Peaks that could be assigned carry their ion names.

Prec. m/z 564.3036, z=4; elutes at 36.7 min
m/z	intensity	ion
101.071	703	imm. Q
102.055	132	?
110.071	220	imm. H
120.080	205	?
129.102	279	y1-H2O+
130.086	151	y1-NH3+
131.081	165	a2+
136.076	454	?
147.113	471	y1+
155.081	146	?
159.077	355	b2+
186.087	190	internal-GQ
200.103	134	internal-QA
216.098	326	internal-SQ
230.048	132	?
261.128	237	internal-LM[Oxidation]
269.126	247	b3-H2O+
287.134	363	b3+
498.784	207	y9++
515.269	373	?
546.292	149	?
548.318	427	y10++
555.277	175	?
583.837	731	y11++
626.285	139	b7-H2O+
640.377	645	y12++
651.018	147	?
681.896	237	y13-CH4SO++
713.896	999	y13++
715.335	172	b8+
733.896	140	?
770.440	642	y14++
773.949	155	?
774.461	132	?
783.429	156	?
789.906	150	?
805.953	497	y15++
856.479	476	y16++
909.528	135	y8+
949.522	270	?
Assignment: ASQAGQTALM[Oxidation]LAVSHGRVDVVK
Conf.: firm
Competing matches: nothing close
Mods: oxidation on M10 | Error: -2.1 ppm | Bond coverage: 12 of 21 | Source protein: KN motif and ankyrin repeat domain-containing protein 2 (KANK2, Q63ZY3) | Order not fixed by the main ion series: A1-S2, A4-Q6, H15-V21

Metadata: organism=Homo sapiens. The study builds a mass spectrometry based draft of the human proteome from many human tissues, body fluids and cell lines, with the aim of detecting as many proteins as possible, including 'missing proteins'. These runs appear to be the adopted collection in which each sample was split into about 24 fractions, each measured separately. Cleavage enzyme: trypsin. Precursor fragmentation: HCD.